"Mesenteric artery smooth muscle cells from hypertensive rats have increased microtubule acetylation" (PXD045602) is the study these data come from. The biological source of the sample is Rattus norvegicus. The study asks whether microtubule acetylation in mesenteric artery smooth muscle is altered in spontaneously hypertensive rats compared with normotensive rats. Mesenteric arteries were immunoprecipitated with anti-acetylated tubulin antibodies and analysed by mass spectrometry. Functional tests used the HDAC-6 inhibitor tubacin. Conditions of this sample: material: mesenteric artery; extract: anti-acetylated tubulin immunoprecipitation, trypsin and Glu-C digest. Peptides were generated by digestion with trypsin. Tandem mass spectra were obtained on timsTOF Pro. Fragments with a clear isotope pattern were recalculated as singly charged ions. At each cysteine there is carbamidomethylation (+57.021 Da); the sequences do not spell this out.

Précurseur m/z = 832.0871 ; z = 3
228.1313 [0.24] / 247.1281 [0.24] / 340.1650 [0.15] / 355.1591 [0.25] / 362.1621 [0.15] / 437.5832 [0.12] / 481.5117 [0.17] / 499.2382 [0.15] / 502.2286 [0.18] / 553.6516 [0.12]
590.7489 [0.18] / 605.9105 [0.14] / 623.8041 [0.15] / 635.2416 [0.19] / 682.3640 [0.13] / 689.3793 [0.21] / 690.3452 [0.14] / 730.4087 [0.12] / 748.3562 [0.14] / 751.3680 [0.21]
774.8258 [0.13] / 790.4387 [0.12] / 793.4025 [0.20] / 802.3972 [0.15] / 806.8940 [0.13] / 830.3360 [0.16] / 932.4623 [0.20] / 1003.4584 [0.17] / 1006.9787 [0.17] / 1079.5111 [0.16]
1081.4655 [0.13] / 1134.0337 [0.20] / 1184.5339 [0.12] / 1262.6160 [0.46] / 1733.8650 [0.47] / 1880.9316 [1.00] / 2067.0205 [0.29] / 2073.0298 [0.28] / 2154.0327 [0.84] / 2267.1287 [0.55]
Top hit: none found
Neutral mass: 2493.239 Da